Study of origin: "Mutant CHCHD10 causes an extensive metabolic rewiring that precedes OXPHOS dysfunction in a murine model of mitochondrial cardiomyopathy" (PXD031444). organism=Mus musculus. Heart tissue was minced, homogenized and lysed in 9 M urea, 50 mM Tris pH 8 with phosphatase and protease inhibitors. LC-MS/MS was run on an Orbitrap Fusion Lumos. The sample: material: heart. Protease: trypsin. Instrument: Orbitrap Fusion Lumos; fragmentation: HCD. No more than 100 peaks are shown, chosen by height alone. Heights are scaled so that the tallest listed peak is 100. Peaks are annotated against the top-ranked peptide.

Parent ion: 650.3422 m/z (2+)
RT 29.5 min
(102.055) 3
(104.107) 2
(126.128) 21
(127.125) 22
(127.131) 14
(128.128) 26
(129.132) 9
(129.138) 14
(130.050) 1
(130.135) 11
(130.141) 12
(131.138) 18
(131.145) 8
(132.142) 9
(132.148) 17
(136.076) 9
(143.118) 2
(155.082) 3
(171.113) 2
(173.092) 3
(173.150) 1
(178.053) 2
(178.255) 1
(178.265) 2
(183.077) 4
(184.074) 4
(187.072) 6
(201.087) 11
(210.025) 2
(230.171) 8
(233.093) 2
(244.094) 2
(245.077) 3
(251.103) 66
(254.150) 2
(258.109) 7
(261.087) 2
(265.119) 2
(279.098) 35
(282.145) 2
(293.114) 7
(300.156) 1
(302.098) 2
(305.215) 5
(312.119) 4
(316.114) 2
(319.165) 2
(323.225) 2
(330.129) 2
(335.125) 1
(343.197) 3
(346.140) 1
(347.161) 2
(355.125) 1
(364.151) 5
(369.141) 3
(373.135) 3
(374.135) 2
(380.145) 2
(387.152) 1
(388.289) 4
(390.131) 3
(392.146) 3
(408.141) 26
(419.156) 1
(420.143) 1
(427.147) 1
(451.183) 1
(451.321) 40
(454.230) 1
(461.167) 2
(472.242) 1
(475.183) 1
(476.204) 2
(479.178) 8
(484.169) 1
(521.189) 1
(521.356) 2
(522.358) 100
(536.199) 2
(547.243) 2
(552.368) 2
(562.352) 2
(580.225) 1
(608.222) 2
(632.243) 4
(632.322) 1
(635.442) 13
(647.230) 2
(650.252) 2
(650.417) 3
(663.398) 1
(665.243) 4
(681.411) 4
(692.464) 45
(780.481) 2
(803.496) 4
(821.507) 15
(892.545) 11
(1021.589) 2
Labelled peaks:
mz,ion
451.321,y1+
522.358,y2+
635.442,y3+
692.464,y4+
821.507,y5+
892.545,y6+
1021.589,y7+
279.098,b2+
408.141,b3+
479.178,b4+
608.222,b5+
665.243,b6+
803.496,y5-H2O+
261.087,b2-H2O+
390.131,b3-H2O+
461.167,b4-H2O+
647.230,b6-H2O+
251.103,a2+
380.145,a3+
451.183,a4+
580.225,a5+
143.118,GI-CO internal
171.113,GI internal
173.092,EA-CO internal
183.077,EA-H2O internal
187.072,EG internal
201.087,EA internal
258.109,AEG internal
265.119,YE-CO internal
282.145,EGI-H2O internal
293.114,YE internal
300.156,EGI internal
312.119,EAE-H2O internal
330.129,EAE internal
346.140,YEA-H2O internal
364.151,YEA internal
387.152,EAEG internal
102.055,immonium E
136.076,immonium Y
305.215,whole tag
126.128,reporter
127.125,reporter
127.131,reporter
128.128,reporter
129.132,reporter
129.138,reporter
130.135,reporter
130.141,reporter
131.138,reporter
131.145,reporter
132.142,reporter
132.148,reporter
ID: DYEAEGIAK[TMTpro] - very high
Mods: a TMTpro tag on K9; Molecular formula: C51[13C]7H91N11[15N]2O20; Calculated mass: 1298.6679 Da; Precursor error: +1.5 ppm; Matched intensity: 86%; Cleavages seen: 7 of 8; Taxon: Mus musculus; Residues the ladder does not order: D1-Y2